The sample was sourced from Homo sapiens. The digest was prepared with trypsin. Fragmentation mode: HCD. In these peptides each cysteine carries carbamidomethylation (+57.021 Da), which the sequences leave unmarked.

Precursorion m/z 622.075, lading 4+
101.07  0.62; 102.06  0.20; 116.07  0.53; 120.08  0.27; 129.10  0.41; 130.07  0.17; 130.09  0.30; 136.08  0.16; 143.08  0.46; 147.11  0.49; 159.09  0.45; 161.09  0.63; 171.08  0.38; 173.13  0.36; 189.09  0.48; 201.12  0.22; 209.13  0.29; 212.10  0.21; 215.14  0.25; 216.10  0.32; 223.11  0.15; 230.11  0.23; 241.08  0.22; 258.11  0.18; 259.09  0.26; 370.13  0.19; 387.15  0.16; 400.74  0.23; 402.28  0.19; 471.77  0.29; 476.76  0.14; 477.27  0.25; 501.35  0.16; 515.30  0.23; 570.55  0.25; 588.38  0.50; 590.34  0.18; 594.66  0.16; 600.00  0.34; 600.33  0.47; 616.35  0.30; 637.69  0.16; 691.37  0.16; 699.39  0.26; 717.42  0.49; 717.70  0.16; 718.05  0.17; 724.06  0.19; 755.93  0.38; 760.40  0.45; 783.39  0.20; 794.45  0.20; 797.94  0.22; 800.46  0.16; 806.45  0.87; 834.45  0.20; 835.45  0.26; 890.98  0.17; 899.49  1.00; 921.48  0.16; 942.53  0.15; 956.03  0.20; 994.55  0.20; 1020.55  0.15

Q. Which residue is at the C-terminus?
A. Residue: lysine (K).

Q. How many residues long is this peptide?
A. 21 residues long.

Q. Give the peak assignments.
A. 147.11 (y1); 402.28 (y3); 501.35 (y4); 588.38 (y5); 717.42 (y6); 942.53 (y8); 471.77 (y8++); 699.39 (y12++); 755.93 (y13++); 806.45 (y14++); 899.49 (y15++); 600.00 (y15+++); 956.03 (y16++); 637.69 (y16+++); 1020.55 (y17++); 189.09 (b2); 129.10 (y1-H2O); 130.09 (y1-NH3); 797.94 (y14-NH3++); 890.98 (y15-NH3++); 171.08 (b2-H2O); 161.09 (a2); 212.10 (int(TQ-H2O)); 215.14 (int(TL)); 230.11 (int(TQ)); 241.08 (int(EE-H2O)); 258.11 (int(QE)); 259.09 (int(EE)); 387.15 (int(QEE)); 101.07 (Imm-Q); 102.06 (Imm-E); 159.09 (Imm-W); 600.33 (y15+++ isotope)

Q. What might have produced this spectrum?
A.
1) STQEEIWTLRNQGPQESVVRK (near certain)

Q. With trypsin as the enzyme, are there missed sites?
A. No cut occurred after R10 and R20, so the count is 2.